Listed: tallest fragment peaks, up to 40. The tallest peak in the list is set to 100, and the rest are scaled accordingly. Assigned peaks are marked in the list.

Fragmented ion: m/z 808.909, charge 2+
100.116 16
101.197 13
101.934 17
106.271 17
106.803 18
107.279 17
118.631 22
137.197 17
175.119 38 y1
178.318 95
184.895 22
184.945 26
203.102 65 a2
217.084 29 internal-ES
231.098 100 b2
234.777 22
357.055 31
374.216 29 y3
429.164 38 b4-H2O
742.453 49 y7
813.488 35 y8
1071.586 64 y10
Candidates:
- TESEVEEAAAIIAQR 90%
Modifications: none
Molecular formula: C67H113N19O27
Monoisotopic mass: 1615.8053 Da
Explained intensity: 57%
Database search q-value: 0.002
Observed mass: 1615.803 Da
Order not shown by the fragments: T1-E2, S3-V5, A9-I12, A13-Q14

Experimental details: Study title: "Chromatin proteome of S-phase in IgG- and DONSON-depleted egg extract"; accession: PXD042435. Species: Xenopus laevis. Sample details: material: egg extract replicating chromatin; fraction: band 07. Proteins were digested with trypsin. Acquisition instrument: Orbitrap Fusion Lumos.